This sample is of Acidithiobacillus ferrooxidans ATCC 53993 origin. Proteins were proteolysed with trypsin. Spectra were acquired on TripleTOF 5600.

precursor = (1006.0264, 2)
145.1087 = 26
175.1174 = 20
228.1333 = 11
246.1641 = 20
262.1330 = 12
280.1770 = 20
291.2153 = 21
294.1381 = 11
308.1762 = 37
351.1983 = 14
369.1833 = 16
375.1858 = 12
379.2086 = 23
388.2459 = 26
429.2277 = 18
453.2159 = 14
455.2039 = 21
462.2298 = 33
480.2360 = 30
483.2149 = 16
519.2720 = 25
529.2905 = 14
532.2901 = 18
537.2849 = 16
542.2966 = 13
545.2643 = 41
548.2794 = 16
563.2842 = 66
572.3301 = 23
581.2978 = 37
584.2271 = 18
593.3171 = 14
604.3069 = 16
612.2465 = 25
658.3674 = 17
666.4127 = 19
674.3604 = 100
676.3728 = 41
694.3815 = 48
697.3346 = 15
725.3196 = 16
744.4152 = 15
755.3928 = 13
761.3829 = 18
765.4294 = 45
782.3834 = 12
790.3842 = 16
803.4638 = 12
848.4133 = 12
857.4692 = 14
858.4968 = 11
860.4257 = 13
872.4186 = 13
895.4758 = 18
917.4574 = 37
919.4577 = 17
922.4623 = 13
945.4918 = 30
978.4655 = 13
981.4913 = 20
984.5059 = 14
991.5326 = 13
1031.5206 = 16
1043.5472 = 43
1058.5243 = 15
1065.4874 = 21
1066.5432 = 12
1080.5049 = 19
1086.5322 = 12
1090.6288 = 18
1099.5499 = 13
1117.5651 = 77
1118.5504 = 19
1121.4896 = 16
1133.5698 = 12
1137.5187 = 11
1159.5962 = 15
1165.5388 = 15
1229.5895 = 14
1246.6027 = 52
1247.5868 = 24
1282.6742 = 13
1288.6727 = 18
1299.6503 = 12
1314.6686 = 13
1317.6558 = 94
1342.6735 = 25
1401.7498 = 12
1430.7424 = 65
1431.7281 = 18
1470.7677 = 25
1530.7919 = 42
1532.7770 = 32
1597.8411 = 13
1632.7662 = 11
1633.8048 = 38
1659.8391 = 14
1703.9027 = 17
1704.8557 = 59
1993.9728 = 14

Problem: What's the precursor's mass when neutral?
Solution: Take the m/z, subtract 1.00728, multiply what remains by 2, and you get 2010.038 Da.

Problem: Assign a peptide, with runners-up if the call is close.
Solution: [iTRAQ4plex]-YATTLAESLGADWLEAR - highly likely

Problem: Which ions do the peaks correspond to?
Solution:
- 145.11: whole tag
- 175.12: y1+
- 280.18: a1+
- 308.18: b1+
- 379.21: b2+
- 563.28: b4-H2O+
- 581.30: b4+
- 674.36: y5+
- 676.37: b5-H2O+
- 694.38: b5+
- 765.43: b6+
- 860.43: y7+
- 917.46: y8+
- 981.49: b8+
- 1099.55: y10-H2O+
- 1117.57: y10+
- 1229.59: y11-NH3+
- 1246.60: y11+
- 1299.65: y12-H2O+
- 1317.66: y12+
- 1430.74: y13+

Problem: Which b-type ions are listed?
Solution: b1, b2, b4, b5, b6 and b8.

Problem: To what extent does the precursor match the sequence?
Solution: The expected m/z is 1006.0163, making the error +10.1 ppm.

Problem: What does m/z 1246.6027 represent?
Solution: The m/z 1246.6027 peak is y11+, meaning the last 11 residues (ESLGADWLEAR), charge 1+.